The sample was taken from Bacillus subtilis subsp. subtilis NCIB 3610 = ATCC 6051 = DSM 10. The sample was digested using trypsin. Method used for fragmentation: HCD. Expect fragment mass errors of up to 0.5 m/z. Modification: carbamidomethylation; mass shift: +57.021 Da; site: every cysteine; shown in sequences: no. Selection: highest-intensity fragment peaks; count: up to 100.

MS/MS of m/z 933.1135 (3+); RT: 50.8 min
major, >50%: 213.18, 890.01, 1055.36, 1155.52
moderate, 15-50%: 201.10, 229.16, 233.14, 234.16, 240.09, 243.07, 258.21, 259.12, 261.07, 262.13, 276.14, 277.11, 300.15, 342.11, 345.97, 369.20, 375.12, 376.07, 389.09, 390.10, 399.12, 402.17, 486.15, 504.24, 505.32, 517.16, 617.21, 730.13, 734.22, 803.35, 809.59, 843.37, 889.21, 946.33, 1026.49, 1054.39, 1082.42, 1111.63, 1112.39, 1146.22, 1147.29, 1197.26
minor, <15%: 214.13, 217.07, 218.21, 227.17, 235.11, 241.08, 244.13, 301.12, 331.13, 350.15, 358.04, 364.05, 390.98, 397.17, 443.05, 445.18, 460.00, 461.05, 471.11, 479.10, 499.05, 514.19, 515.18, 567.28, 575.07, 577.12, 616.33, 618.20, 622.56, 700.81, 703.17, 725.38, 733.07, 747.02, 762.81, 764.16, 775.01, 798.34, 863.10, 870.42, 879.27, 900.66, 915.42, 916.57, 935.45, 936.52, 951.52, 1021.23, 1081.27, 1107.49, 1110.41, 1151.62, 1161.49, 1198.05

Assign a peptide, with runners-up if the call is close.
LVEM[Oxidation]SNGCICCTLREDLLIEVEK
Confidence: 99%

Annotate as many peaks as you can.
  276.14 y2
  375.12 y3
  504.24 y4
  809.59 y13^2+
  946.33 y15^2+
  1054.39 y17^2+
  1111.63 y18^2+
  1155.52 y19^2+
  213.18 b2
  342.11 b3
  259.12 y2-17